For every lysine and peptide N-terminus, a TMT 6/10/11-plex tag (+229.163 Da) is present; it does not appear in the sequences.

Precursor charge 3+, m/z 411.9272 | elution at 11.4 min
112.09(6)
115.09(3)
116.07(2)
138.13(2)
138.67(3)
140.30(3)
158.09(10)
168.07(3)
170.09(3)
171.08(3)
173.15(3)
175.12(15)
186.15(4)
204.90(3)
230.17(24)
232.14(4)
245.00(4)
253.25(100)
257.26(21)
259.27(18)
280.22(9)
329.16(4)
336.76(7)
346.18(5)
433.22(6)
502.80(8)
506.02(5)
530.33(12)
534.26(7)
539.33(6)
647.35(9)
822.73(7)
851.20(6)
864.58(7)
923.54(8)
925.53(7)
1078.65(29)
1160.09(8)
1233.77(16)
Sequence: KITSNGR
Chance of being right: 99%
Modified residues: only the fixed ones
Elemental formula: C47[13C]8H98N14[15N]2O15
Theoretical neutral mass: 1232.7607 Da
Precursor mass error: -0.7 ppm
Share of listed intensity explained: 29%
Bond coverage: 6 of 6
Protein: Protein component of the small (40S) ribosomal subunit (KIW84_056181, A0A9D4WYM3)
Taxon: Pisum sativum
Observed mass: 1232.760 Da
Fragment matches: imm. R-17 at 112.09, y1-17 at 158.09, y1 at 175.12, tag ion at 230.17, y2 at 232.14, y3-17 at 329.16, y3 at 346.18, y4 at 433.22, b6(2+) at 530.33, y5 at 534.26, y6 at 647.35, parent at 1233.77

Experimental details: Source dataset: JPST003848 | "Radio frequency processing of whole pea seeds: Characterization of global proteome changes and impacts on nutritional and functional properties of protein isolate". The sample comes from Lathyrus oleraceus subsp. oleraceus. Recorded for this sample: material: seed protein isolate. Cleaved with trypsin. The peptides were measured on Q Exactive.